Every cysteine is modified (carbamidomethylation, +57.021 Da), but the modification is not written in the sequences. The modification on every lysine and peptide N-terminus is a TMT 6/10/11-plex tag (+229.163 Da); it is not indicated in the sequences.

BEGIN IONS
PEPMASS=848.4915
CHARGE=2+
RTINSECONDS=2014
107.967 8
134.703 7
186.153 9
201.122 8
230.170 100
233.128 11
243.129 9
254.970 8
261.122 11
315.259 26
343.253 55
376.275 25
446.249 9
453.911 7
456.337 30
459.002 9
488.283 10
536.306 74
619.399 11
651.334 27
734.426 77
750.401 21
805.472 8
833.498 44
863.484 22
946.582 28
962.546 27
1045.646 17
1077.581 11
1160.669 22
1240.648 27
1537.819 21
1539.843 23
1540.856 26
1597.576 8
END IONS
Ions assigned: 376.28 is y1+, 536.31 is y2+, 651.33 is y3+, 750.40 is y4+, 863.48 is y5+, 962.55 is y6+, 1077.58 is y7+, 1240.65 is y8+, 343.25 is b1+, 456.34 is b2+, 619.40 is b3+, 734.43 is b4+, 833.50 is b5+, 946.58 is b6+, 1045.65 is b7+, 1160.67 is b8+, 315.26 is a1+, 230.17 is tag ion
What it could be: {"LLYDVLVDCK": "99%"}
Molecular formula: C72[13C]8H132N14[15N]2O21S | Calculated mass: 1694.9683 Da | Precursor error: +0.1 ppm | Intensity explained: 77% | Bond coverage: 9 of 9 | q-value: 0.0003 | Measured neutral mass: 1694.968 Da | Order not fixed by the main ion series: none

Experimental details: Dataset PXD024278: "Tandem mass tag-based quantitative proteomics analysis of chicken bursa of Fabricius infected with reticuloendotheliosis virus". Source organism: Gallus gallus. Digestion enzyme: trypsin. Setup: Q Exactive Plus, HCD.